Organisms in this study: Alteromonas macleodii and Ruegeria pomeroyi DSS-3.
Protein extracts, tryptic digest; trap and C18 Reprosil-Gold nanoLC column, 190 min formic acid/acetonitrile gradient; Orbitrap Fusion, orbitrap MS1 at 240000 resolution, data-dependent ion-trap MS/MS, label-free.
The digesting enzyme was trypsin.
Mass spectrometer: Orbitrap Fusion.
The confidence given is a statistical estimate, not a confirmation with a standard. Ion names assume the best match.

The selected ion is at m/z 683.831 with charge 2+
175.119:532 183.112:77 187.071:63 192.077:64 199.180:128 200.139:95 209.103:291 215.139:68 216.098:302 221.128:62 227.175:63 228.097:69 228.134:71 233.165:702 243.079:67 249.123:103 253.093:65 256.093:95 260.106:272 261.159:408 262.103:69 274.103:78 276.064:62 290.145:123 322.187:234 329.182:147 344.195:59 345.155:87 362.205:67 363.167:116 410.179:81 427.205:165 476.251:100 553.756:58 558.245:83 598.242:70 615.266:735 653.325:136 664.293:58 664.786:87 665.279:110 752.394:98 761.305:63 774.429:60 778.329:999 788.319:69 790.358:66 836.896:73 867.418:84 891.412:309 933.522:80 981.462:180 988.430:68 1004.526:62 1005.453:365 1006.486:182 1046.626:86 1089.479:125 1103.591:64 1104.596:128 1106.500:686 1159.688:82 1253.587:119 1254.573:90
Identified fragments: 175.119 is y1, 200.139 is internal NL-CO, 216.098 is internal TN, 221.128 is internal FT-CO, 228.134 is internal NL, 233.165 is a2, 249.123 is internal FT, 253.093 is internal HD, 261.159 is b2, 290.145 is y2, 329.182 is internal TNL, 344.195 is b3-H2O, 345.155 is internal FTN-H2O, 362.205 is b3, 363.167 is internal FTN, 410.179 is y3-NH3, 427.205 is y3, 476.251 is b4, 553.756 is y9^2+, 558.245 is y4, 598.242 is y5-NH3, 615.266 is y5, 752.394 is b6, 761.305 is y6-NH3, 778.329 is y6, 891.412 is y7, 988.430 is y8-NH3, 1005.453 is y8, 1089.479 is y9-NH3, 1106.500 is y9
Top candidate: IFTNLYGMHDR
Probability correct: 99%
Close rivals: none found
Modifications: none
Monoisotopic mass: 1365.6500 Da
Matched intensity: 66%
Organism: Ruegeria pomeroyi
Order not shown by the fragments: I1-F2